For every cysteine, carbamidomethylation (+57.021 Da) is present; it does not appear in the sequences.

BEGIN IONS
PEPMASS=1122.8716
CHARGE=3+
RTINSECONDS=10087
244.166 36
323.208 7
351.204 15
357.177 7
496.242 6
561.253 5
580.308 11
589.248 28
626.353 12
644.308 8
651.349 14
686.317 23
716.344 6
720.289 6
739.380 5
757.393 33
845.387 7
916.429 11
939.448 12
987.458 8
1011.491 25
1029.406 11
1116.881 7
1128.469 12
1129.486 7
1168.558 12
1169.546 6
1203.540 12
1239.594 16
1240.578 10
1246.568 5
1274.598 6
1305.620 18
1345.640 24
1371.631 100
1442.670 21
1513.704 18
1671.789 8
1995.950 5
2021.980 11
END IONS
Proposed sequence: IQDVGLMPMGGM[Oxidation]VPGPVSAAAPASEAAEEEDVPK
Reliability: low
Next best: IQDVGLMPM[Oxidation]GGMVPGPVSAAAPASEAAEEEDVPK (low)
Protein match: Large ribosomal subunit protein bL12m (Mrpl12, Q9DB15) | Location: 93-126 | Taxon: Mus musculus | Measured neutral mass: 3365.593 Da
Assigned peaks for the first candidate:
244.166 → y(2)
351.204 → int. VPGP
357.177 → b(3)
496.242 → b(5)-NH3
589.248 → int. PMGGM[Oxidation]V
626.353 → b(6)
686.317 → y(13)++
716.344 → y(6)
739.380 → b(7)-H2O
757.393 → b(7)
845.387 → y(7)
916.429 → y(8)
987.458 → y(9)
1011.491 → y(21)++
1116.881 → precursor-H2O+++
1203.540 → y(11)
1246.568 → b(12)
1274.598 → y(12)
1305.620 → y(27)++
1345.640 → b(13)
1371.631 → y(13)
1442.670 → b(14)
1513.704 → y(15)
1671.789 → y(17)
1995.950 → b(21)
2021.980 → y(21)

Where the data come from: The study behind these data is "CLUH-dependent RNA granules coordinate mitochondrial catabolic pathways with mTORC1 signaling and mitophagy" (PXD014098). The sample derives from Mus musculus. Sample details: material: primary hepatocytes; genotype: liver-specific Cluh knockout. The sample was digested using trypsin. Fragmentation was carried out by HCD, with Q Exactive as the instrument.